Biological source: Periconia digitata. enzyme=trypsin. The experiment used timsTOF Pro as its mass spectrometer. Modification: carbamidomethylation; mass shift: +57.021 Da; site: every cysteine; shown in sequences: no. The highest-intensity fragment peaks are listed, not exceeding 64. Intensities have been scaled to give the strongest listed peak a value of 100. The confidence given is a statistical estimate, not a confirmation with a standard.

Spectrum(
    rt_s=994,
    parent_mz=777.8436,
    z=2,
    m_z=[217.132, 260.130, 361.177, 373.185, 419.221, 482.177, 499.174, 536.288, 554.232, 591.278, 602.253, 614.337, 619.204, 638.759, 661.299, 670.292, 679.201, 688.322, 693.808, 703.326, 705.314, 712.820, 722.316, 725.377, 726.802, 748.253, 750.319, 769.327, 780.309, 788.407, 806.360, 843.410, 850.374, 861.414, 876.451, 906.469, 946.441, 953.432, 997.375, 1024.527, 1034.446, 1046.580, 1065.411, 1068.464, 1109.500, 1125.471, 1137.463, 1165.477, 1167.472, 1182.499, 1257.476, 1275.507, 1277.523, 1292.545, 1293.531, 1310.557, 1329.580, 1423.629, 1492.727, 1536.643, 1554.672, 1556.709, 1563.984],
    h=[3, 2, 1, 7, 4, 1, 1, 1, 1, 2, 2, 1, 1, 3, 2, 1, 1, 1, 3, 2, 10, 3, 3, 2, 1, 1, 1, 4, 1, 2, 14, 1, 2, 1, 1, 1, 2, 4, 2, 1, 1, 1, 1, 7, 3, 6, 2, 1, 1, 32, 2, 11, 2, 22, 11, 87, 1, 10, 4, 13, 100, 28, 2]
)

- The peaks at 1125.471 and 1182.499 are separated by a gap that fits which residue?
  The residue matching the gap of 57.028 is glycine (G), residue mass 57.021.

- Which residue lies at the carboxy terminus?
  K, lysine.

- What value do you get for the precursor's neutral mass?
  Take the m/z, subtract 1.00728, multiply what remains by 2, and you get 1553.673 Da.

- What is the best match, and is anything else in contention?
  MIQGGDFTNGDGTGGK
Match probability: 99%

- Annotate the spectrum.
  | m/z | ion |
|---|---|
| 373.185 | b3+ |
| 419.221 | y5+ |
| 554.232 | y12-H2O++ |
| 591.278 | y7+ |
| 602.253 | b6+ |
| 703.326 | y15-H2O++ |
| 705.314 | y8+ |
| 769.327 | precursor-NH3++ |
| 806.360 | y9+ |
| 850.374 | b8+ |
| 953.432 | y10+ |
| 1068.464 | y11+ |
| 1125.471 | y12+ |
| 1165.477 | y13-NH3+ |
| 1182.499 | y13+ |
| 1277.523 | b13-NH3+ |
| 1292.545 | y14-H2O+ |
| 1293.531 | y14-NH3+ |
| 1310.557 | y14+ |
| 1423.629 | y15+ |
| 1554.672 | precursor+ |

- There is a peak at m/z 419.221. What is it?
  Ion: y5+. m/z: 419.221. Corresponds to the last 5 residues (GTGGK), charge 1+.

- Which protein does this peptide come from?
  Peptidyl-prolyl cis-trans isomerase (PDIGIT_LOCUS14967, A0A9W4XZ95), residues 93 to 108.

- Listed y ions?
  y5, y7, y8, y9, y10, y11, y12, y13, y14 and y15.

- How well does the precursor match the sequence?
  The m/z should be 777.8463 in theory, so the error is -3.5 ppm.